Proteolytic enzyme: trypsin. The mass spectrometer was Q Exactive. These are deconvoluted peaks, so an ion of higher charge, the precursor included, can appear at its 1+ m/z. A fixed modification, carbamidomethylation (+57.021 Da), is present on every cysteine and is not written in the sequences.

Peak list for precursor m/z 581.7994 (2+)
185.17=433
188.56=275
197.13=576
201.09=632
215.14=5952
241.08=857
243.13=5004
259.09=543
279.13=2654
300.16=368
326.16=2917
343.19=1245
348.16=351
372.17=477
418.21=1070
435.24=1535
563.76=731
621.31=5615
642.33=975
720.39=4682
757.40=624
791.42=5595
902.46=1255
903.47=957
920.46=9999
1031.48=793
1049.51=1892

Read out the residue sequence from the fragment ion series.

Precursor: m/z 581.7994; charge: 2+; neutral mass: 1161.584 Da.

Start at 19.018 (water plus a proton) and follow the y series from the C-terminus:
y2 279.13: +260.11 = a gap (could be L/I + M(+15.99), or P + Y, in either order)
y3 435.24: +156.11 = R
y4 621.31: +186.07 = W
y5 720.39: +99.08 = V
y6 791.42: +71.03 = A
y7 920.46: +129.04 = E
y8 1049.51: +129.05 = E
Mass difference, last y ion to MH+: 113.08 = L/I

b series, reading in from the N-terminus, initial value a proton (1.007):
b2 243.13: +242.12 = a gap (could be E + L/I, or K + N, in either order)
b3 372.17: +129.04 = E

So far the sequence reads LEEAVWR(260.11 Da), with masses in place of the unread parts. Read L as L or I.

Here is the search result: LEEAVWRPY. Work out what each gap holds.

PY accounts for the 260.11 gap (calc. 260.116).
Peptide mass: 1161.582 Da (calculated).

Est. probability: 99%
Fragment matches: 279.13: y2, 435.24: y3, 621.31: y4, 720.39: y5, 791.42: y6, 920.46: y7, 1049.51: y8, 243.13: b2, 372.17: b3, 418.21: y3-NH3, 902.46: y7-H2O, 215.14: a2, 201.09: int(EA), 241.08: int(EE-H2O), 259.09: int(EE), 300.16: int(EAV), 343.19: int(WR)